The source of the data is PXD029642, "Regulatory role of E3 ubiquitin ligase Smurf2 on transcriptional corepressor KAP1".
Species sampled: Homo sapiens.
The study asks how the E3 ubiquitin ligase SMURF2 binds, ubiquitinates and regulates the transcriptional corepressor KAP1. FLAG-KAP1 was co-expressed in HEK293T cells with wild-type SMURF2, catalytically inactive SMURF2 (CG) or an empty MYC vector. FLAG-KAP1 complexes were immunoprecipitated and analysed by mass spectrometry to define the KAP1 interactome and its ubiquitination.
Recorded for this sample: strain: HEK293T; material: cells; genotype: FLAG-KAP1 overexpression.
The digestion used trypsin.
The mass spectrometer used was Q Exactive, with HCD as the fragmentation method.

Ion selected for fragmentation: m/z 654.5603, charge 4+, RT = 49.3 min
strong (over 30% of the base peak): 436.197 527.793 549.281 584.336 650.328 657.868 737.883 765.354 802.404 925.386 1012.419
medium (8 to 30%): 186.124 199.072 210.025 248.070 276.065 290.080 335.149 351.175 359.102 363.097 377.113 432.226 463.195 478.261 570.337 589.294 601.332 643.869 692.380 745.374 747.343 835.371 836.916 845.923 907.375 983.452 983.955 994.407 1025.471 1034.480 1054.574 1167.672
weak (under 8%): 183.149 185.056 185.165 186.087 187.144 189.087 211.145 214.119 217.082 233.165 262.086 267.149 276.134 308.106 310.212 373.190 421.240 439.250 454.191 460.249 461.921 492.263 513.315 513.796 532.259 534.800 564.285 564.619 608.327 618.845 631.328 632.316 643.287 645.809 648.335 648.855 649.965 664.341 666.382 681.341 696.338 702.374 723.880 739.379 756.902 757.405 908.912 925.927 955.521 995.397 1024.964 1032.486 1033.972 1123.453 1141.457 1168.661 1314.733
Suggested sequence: NVHKHEPLVLFC[+57.0215]ESC[+57.0215]DTLTC[+57.0215]R (prob. 99%)
Chemical formula: C110H175N33O35S3
Calculated monoisotopic mass: 2614.2090 Da
Mass error: +1.2 ppm
Matched intensity: 78%
Cleavages seen: 15 of 20
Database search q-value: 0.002
Protein match: Transcription intermediary factor 1-beta (TRIM28, Q13263)
Position in protein: 210-230
Observed mass: 2614.212 Da
Peptide ends: one end was not made by the enzyme
Peak labels: 335.15 is y2+ | 436.20 is y3+ | 549.28 is y4+ | 650.33 is y5+ | 765.35 is y6+ | 925.39 is y7+ | 463.20 is y7++ | 1012.42 is y8+ | 1141.46 is y9+ | 214.12 is b2+ | 351.18 is b3+ | 745.37 is b6+ | 373.19 is b6++ | 955.52 is b8+ | 478.26 is b8++ | 1054.57 is b9+ | 527.79 is b9++ | 1167.67 is b10+ | 584.34 is b10++ | 1314.73 is b11+ | 657.87 is b11++ | 737.88 is b12++ | 492.26 is b12+++ | 802.40 is b13++ | 845.92 is b14++ | 564.29 is b14+++ | 925.93 is b15++ | 983.45 is b16++ | 1033.97 is b17++ | 532.26 is y4-NH3+ | 632.32 is y5-H2O+ | 747.34 is y6-H2O+ | 907.38 is y7-H2O+ | 454.19 is y7-H2O++ | 994.41 is y8-H2O+ | 995.40 is y8-NH3+ | 1123.45 is y9-H2O+ | 836.92 is b14-H2O++ | 1024.96 is b17-H2O++ | 1025.47 is b17-NH3++ | 186.12 is a2+ | 183.15 is internal PL-CO | 189.09 is internal ES-CO | 199.07 is internal ES-H2O | 211.15 is internal PL | 217.08 is internal ES | 248.07 is internal SC[+57.0215] | 262.09 is internal TC[+57.0215] | 276.07 is internal C[+57.0215]D | 290.08 is internal C[+57.0215]E | 308.11 is internal FC[+57.0215] | 310.21 is internal PLV | 359.10 is internal C[+57.0215]ES-H2O | 363.10 is internal SC[+57.0215]D | 377.11 is internal C[+57.0215]ES | 564.62 is b14+++ 13C | 983.96 is b16++ 13C | 1034.48 is b17++ 13C